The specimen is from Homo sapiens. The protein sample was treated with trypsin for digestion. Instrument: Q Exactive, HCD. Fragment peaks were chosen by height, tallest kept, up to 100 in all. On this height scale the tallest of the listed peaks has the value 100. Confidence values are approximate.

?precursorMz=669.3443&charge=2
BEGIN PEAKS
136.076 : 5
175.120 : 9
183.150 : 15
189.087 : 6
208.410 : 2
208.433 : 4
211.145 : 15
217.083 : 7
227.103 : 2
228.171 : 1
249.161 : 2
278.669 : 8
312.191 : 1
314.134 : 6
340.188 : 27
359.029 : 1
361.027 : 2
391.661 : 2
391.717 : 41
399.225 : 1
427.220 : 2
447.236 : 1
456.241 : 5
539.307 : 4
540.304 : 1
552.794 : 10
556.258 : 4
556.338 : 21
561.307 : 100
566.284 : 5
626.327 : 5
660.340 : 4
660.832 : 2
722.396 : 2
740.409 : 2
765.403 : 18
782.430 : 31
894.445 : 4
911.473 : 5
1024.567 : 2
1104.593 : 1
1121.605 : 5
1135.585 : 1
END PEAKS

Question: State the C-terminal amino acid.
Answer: Arginine, i.e. R.

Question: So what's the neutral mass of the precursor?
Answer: Multiplying (m/z − 1.00728) by 2 gives a neutral mass of 1336.674 Da.

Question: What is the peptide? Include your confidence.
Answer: SEPLEPEPGRAR
Confidence in the match: 0.99

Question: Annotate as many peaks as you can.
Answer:
ion	m/z
y_1	175.120
internal PL-CO	183.150
a_2	189.087
internal PL	211.145
b_2	217.083
internal EP	227.103
b_3	314.134
internal EPL	340.188
y_7++	391.717
a_4	399.225
b_4	427.220
y_8-H2O++	447.236
y_8++	456.241
y_5-NH3	539.307
y_10-NH3++	552.794
b_5	556.258
y_5	556.338
y_10++	561.307
internal PLEPE	566.284
parent-H2O++	660.340
parent-NH3++	660.832
y_7-NH3	765.403
y_7	782.430
y_8-NH3	894.445
y_8	911.473
y_9	1024.567
y_10-NH3	1104.593
y_10	1121.605

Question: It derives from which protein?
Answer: Prolyl hydroxylase EGLN2 (EGLN2, Q96KS0), residues 22 to 33.